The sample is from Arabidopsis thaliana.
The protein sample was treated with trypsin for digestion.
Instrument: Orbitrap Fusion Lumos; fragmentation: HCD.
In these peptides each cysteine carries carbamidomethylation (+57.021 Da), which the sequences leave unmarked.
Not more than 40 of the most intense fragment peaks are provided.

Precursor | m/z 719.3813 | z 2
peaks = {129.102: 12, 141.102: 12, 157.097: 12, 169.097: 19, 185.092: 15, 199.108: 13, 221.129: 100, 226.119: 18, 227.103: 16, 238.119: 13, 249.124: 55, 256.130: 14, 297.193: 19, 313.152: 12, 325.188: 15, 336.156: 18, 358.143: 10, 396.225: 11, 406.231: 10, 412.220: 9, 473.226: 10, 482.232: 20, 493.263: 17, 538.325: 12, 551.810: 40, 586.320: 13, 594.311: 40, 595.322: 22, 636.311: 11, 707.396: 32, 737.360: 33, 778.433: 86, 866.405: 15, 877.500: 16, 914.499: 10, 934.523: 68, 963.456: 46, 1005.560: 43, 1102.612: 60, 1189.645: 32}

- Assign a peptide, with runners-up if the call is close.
  TFSPAGVAITSTGTK
How sure: 0.99

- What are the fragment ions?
  * 221.129 = a(2)
* 778.433 = y(8)
* 934.523 = y(10)
* 1102.612 = y(12)
* 249.124 = b(2)
* 1005.560 = y(11)
* 594.311 = y(6)
* 551.810 = y(12)++
* 1189.645 = y(13)
* 707.396 = y(7)
* 595.322 = y(13)++
* 169.097 = int. PA
* 226.119 = int. PAG
* 336.156 = b(3)
* 493.263 = y(5)
* 877.500 = y(9)
* 325.188 = int. PAGV
* 185.092 = int. SP
* 256.130 = int. SPA
* 238.119 = int. SPA-H2O
* 586.320 = y(13)-H2O++
* 129.102 = y(1)-H2O
* 157.097 = int. GV
* 141.102 = int. PA-CO
* 313.152 = int. SPAG
* 396.225 = int. PAGVA
* 406.231 = y(4)